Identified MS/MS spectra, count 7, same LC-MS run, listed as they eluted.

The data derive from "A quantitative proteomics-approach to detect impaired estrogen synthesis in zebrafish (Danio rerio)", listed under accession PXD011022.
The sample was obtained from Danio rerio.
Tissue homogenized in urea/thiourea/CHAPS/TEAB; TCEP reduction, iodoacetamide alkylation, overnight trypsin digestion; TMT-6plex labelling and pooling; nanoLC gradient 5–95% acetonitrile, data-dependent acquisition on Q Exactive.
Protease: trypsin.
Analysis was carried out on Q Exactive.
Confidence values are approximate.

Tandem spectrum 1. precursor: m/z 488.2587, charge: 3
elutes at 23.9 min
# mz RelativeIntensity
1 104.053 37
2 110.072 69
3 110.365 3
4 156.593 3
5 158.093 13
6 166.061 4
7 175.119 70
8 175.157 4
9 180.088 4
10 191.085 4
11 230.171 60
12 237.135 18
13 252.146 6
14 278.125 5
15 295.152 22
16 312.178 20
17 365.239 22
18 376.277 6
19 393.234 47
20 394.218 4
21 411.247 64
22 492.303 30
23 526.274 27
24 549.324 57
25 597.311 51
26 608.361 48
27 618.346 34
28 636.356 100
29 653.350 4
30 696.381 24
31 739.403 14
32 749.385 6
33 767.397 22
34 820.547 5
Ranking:
#1 [+229.1629]-YVGSMVADVHR [0.99]
Calculated monoisotopic mass: 1461.7601 Da
Precursor error: -4.0 ppm
Backbone bonds with an ion: 10 of 10
Residues whose order the peaks leave open: none
Interpreted peaks: b4 at 636.356 | y1 at 175.119 | Imm-H at 110.072 | y3 at 411.247 | cleaved tag at 230.171 | b3 at 549.324 | y5 at 597.311 | a4 at 608.361 | b1 at 393.234 | Imm-M at 104.053 | b4-H2O at 618.346 | b2 at 492.303 | y4 at 526.274 | y6 at 696.381 | b5 at 767.397 | a1 at 365.239 | y2-NH3 at 295.152 | y2 at 312.178 | internal-VH at 237.135 | a5 at 739.403 | y1-NH3 at 158.093 | b5-H2O at 749.385 | y3-NH3 at 394.218 | y2²⁺ at 156.593

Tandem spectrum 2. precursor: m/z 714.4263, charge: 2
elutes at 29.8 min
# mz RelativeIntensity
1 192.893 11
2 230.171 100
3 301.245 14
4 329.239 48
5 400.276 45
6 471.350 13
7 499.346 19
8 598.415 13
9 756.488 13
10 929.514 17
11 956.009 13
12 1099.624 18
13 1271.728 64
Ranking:
#1 [+229.1629]-VAVVTGAAQGLGR [0.90]
Calculated monoisotopic mass: 1426.8459 Da
Precursor error: -5.5 ppm
Backbone bonds with an ion: 5 of 12
Residues whose order the peaks leave open: T5-G6, A7-R13
Interpreted peaks: cleaved tag at 230.171 | b1 at 329.239 | b2 at 400.276 | b3 at 499.346 | y12 at 1099.624 | y10 at 929.514 | a1 at 301.245 | b4 at 598.415 | b6 at 756.488 | a3 at 471.350

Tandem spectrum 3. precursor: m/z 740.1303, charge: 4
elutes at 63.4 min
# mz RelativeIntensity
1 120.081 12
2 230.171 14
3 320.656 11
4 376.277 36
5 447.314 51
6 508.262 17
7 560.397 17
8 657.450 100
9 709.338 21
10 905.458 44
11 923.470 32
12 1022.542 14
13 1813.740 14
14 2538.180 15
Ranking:
#1 [+229.1629]-YDNSLTVVSNASC[+57.0215]TTNC[+57.0215]LAPLAK[+229.1629] [0.90]
Calculated monoisotopic mass: 2956.5040 Da
Precursor error: -4.0 ppm
Backbone bonds with an ion: 8 of 22
Residues whose order the peaks leave open: Y1-D2, N3-S4, L5-T6, V8-A19
Interpreted peaks: y4 at 657.450 | y2 at 447.314 | b6-H2O at 905.458 | y1 at 376.277 | b6 at 923.470 | b4 at 709.338 | y3 at 560.397 | b2 at 508.262 | cleaved tag at 230.171 | b7 at 1022.542

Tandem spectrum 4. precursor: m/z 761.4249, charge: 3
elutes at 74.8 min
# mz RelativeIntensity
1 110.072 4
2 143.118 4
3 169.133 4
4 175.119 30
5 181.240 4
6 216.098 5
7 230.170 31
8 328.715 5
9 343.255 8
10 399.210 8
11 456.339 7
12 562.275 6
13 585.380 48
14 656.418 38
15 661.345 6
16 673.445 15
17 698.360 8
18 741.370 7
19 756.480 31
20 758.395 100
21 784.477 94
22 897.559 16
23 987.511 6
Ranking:
#1 [+229.1629]-LLEAQIATGGIIDPVYSHR [0.99]
Calculated monoisotopic mass: 2281.2633 Da
Precursor error: -4.6 ppm
Backbone bonds with an ion: 11 of 18
Residues whose order the peaks leave open: A7-D13, S17-H18
Interpreted peaks: y6 at 758.395 | b5 at 784.477 | b3 at 585.380 | b4 at 656.418 | cleaved tag at 230.170 | a5 at 756.480 | y1 at 175.119 | b6 at 897.559 | y3 at 399.210 | b1 at 343.255 | b2 at 456.339 | y6-NH3 at 741.370 | y5 at 661.345 | y4 at 562.275 | internal-TGG at 216.098 | Imm-H at 110.072

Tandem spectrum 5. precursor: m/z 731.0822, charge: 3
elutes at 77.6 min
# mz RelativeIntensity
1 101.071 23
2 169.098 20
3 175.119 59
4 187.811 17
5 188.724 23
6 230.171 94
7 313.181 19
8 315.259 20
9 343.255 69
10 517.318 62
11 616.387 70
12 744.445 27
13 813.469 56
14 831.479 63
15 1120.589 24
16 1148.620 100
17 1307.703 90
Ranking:
#1 [+229.1629]-ISSVQSIVPALEIANQHR [0.90]
Calculated monoisotopic mass: 2190.2324 Da
Precursor error: -3.5 ppm
Backbone bonds with an ion: 7 of 17
Residues whose order the peaks leave open: I7-V8, P9-H17
Interpreted peaks: y10 at 1148.620 | cleaved tag at 230.171 | b4 at 616.387 | b1 at 343.255 | b6 at 831.479 | b3 at 517.318 | y1 at 175.119 | b6-H2O at 813.469 | b5 at 744.445 | Imm-Q at 101.071 | a1 at 315.259 | internal-PA at 169.098

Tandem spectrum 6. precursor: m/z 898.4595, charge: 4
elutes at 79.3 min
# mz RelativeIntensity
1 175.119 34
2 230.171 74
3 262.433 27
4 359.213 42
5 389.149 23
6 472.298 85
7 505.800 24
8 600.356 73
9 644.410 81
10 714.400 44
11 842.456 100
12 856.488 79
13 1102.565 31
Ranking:
#1 [+229.1629]-ELQNQMQESQVQIQMDMSK[+229.1629]PDLTAALR [0.90]
Calculated monoisotopic mass: 3589.8308 Da
Precursor error: -6.1 ppm
Backbone bonds with an ion: 8 of 26
Residues whose order the peaks leave open: M6-K19, P20-D21, L22-L26
Interpreted peaks: b5 at 842.456 | b2 at 472.298 | y6 at 644.410 | y8 at 856.488 | cleaved tag at 230.171 | b3 at 600.356 | b4 at 714.400 | b1 at 359.213 | y1 at 175.119 | internal-MQE at 389.149

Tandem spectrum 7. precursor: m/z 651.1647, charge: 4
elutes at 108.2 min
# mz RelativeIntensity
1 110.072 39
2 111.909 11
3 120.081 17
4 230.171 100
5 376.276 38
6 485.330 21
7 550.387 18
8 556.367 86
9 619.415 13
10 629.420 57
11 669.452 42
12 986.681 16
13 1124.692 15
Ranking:
#1 [+229.1629]-LAAAILGGIDQIHIK[+229.1629]PGVK[+229.1629] [0.90]
Calculated monoisotopic mass: 2600.6350 Da
Precursor error: -2.0 ppm
Backbone bonds with an ion: 8 of 18
Residues whose order the peaks leave open: L1-A3, L6-D10, Q11-H13, P16-V18
Interpreted peaks: cleaved tag at 230.171 | b4 at 556.367 | y4 at 629.420 | b5 at 669.452 | Imm-H at 110.072 | y1 at 376.276 | b3 at 485.330 | y6²⁺ at 550.387 | y5 at 986.681 | b10 at 1124.692